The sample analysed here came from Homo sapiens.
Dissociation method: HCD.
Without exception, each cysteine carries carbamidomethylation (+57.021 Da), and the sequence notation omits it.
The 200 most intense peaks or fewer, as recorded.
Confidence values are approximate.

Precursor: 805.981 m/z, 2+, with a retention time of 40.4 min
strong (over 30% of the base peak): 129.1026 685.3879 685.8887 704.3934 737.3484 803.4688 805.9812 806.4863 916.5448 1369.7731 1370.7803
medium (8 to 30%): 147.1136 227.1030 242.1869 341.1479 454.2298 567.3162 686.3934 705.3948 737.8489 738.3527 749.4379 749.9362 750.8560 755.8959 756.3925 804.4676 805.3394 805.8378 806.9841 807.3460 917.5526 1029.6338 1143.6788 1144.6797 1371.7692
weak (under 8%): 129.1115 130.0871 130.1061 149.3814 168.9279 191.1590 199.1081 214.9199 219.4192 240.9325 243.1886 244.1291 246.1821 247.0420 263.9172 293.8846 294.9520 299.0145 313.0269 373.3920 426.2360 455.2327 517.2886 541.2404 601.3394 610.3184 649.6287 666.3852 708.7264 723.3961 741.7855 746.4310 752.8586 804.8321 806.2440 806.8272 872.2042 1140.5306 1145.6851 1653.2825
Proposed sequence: IKPENILVSQSGVVK (99%)
PTMs: none | Cleavages seen: 9 of 14 | Measured neutral mass: 1609.947 Da | Residues the ladder does not order: P3-E4, S9-V13
Annotated peaks: y1-H2O (129.1026), y1-NH3 (130.0871), y1-H2O isotope (130.1061), y1 (147.1136), int PE-CO (199.1081), int PE (227.1030), b2 (242.1869), b2 isotope (243.1886), int SGV (244.1291), y2 (246.1821), int PEN (341.1479), int PENI (454.2298), int PENI isotope (455.2327), int PENIL (567.3162), int PENILV (666.3852), y13++ (685.3879), y13++ isotope (685.8887), y13++ 2nd isotope (686.3934), y7 (704.3934), y7 isotope (705.3948), y14++ (749.4379), y14++ isotope (749.9362), y8 (803.4688), y8 isotope (804.4676), p++ (805.9812), p++ isotope (806.4863), p++ 2nd isotope (806.9841), y9 (916.5448), y9 isotope (917.5526), y10 (1029.6338), y11 (1143.6788), y11 isotope (1144.6797), y11 2nd isotope (1145.6851), y13 (1369.7731), y13 isotope (1370.7803)